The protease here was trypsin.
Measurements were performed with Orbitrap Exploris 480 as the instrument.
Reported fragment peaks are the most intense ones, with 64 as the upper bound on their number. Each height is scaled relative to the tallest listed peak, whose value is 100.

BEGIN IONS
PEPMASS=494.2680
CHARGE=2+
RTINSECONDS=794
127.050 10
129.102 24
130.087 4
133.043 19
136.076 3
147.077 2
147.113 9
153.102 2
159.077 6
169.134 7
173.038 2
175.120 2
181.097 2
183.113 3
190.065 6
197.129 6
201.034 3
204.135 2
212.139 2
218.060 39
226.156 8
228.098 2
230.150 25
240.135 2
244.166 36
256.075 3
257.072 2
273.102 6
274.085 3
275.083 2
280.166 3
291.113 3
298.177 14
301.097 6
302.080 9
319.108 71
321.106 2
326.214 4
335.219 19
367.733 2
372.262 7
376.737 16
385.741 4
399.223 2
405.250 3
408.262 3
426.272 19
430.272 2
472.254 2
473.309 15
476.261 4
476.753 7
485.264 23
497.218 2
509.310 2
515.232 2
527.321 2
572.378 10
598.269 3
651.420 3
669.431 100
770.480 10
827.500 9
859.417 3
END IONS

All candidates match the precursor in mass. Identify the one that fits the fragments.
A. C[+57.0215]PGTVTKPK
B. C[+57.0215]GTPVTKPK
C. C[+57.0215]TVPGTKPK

Option: B; peptide: C[+57.0215]GTPVTKPK. Counting the matched b and y ions gives 7 for A, 13 for B and 6 for C.

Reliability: 99%
Ion assignments: 129.102 [y1-H2O]; 130.087 [y1-NH3]; 133.043 [a1]; 147.113 [y1]; 159.077 [int. GT]; 169.134 [int. PV-CO]; 190.065 [a2]; 197.129 [int. PV]; 212.139 [int. TK-H2O]; 218.060 [b2]; 226.156 [y2-H2O]; 230.150 [int. TK]; 244.166 [y2]; 280.166 [int. TPV-H2O]; 291.113 [a3]; 298.177 [int. TPV]; 301.097 [b3-H2O]; 319.108 [b3]; 326.214 [y6-H2O++]; 335.219 [y6++]; 372.262 [y3]; 376.737 [y7-H2O++]; 385.741 [y7++]; 399.223 [int. TPVT]; 405.250 [y8-H2O++]; 426.272 [int. PVTK]; 473.309 [y4]; 485.264 [parent-H2O++]; 497.218 [b5-H2O]; 515.232 [b5]; 572.378 [y5]; 598.269 [b6-H2O]; 651.420 [y6-H2O]; 669.431 [y6]; 770.480 [y7]; 827.500 [y8]